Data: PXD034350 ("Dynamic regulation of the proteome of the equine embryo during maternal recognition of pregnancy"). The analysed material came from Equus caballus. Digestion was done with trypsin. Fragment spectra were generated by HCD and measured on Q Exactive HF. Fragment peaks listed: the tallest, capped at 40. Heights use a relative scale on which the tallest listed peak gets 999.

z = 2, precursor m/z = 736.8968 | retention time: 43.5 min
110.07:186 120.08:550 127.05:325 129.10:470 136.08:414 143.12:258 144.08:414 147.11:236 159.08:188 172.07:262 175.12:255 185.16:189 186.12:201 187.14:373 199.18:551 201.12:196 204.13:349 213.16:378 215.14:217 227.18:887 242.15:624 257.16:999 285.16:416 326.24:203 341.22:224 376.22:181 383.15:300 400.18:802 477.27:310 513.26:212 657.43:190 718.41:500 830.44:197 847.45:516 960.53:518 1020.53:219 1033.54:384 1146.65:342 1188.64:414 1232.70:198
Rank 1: (+57.02)-NLDLLEGAITSAAK
Estimated probability: 0.80
Next best: anything else (confidence 0.20)
Explained peaks: 129.10 [y1-H2O], 144.08 [a1], 147.11 [y1], 159.08 [SA internal], 172.07 [b1], 187.14 [IT-CO internal], 199.18 [LL-CO internal], 201.12 [y2-NH3], 215.14 [IT internal], 227.18 [LL internal], 242.15 [GAI internal], 257.16 [a2], 285.16 [b2], 376.22 [y4], 383.15 [b3-NH3], 400.18 [b3], 477.27 [y5], 513.26 [b4], 718.41 [y8], 847.45 [y9], 960.53 [y10], 1188.64 [y12]